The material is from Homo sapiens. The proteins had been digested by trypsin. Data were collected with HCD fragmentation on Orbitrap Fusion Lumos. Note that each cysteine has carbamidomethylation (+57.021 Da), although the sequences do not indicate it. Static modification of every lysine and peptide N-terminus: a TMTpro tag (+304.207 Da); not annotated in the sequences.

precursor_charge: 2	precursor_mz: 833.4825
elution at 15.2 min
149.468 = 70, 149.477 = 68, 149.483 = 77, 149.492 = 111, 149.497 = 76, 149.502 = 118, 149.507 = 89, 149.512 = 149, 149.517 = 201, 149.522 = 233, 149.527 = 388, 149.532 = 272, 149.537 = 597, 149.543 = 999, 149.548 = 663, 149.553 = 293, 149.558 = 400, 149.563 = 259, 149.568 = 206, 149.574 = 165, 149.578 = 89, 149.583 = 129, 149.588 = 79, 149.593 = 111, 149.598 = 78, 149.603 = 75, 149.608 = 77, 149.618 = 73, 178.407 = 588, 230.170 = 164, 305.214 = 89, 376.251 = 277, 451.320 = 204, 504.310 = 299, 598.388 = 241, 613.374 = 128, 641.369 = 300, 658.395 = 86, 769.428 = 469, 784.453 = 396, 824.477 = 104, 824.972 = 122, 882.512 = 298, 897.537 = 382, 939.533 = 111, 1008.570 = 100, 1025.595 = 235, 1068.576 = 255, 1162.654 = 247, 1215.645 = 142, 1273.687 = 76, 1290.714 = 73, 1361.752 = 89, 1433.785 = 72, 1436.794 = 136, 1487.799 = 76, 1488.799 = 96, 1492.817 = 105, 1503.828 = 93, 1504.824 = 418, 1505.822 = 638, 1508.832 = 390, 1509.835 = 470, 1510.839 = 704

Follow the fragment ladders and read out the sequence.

Given a precursor m/z of 833.4825 and a charge of 2+, the neutral mass equals 1664.950 Da.

y ladder as read from the C-terminus, with water plus a proton (19.018) as the base:
y1 451.320: +432.302 = K(+304.21)
y2 598.388: +147.068 = F
y? 784.453: +186.065 = possibly W, or A + D, or E + G (order not shown)
y? 897.537: +113.084 = L/I
y? 1025.595: +128.058 = Q
y? 1162.654: +137.059 = H
y? 1290.714: +128.060 = Q
Gap between the last y ion and the whole peptide (MH+): 375.24 = A with the terminal +304.21

The b series goes from the N-terminus, and its starting value is a proton (1.007):
b1 376.251: +375.244 = A with the terminal +304.21
b2 504.310: +128.059 = Q
b3 641.369: +137.059 = H
b4 769.428: +128.059 = Q
b5 882.512: +113.084 = L/I
b6 939.533: +57.021 = G
b7 1068.576: +129.043 = E
b8 1215.645: +147.069 = F
Between the last b ion and the whole peptide (MH+ - H2O): 432.30 = K(+304.21)

The peptide assignment is AQHQLGEFK, for which the calculated mass is 1664.950 Da. These steps cannot tell L from I.

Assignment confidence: confident, 99%
Fragment assignments: 769.428: b4; 784.453: y4; 897.537: y5; 641.369: b3; 504.310: b2; 882.512: b5; 376.251: b1; 1068.576: b7; 1162.654: y7; 598.388: y2; 1025.595: y6; 451.320: y1; 1215.645: b8; 613.374: a3; 824.972: parent-NH3²⁺; 939.533: b6; 824.477: parent-H2O²⁺; 1008.570: y6-NH3; 305.214: tag ion; 1273.687: y8-NH3; 1290.714: y8